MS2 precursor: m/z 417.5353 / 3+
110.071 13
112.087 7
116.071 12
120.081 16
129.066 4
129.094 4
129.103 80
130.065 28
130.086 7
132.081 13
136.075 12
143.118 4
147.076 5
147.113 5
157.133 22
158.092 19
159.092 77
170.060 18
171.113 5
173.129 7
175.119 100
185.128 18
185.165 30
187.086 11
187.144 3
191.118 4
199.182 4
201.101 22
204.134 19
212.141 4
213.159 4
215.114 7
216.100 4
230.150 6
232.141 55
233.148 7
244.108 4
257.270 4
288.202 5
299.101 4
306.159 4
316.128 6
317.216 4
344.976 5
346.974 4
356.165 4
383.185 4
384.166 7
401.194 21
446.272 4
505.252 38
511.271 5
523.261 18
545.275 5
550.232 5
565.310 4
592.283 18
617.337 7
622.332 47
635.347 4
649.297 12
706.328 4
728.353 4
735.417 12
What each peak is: 175.12 [y1 +R] | 232.14 [y2 +G] | 505.25 [y4 +SW] | 592.28 [y5 +S] | 706.33 [y6 +N] | 230.15 [b2 +TK] | 545.28 [b4 +WE] | 158.09 [y1-NH3] | 215.11 [y2-NH3] | 401.19 [y3-NH3] | 201.10 [y3-NH3(2+)] | 212.14 [b2-H2O] | 244.11 [int(WG)] | 316.13 [int(WE)] | 112.09 [immonium R-NH3] | 159.09 [immonium W]
Proposed sequence: TKWENSSWGR
Confidence: 0.98
Also possible: n/a
Theoretical neutral mass: 1249.5840 Da; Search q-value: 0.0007; Protein's organism: Solanum lycopersicum; Order taken from the database: T1-K2, W3-E4, S7-W8

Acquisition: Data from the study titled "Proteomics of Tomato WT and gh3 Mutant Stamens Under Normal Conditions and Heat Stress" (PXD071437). The sample was sourced from Solanum lycopersicum. Conditions of this sample: strain: Micro-Tom; material: stamens from 10 mm floral buds. Digested with trypsin. Measured on Q Exactive.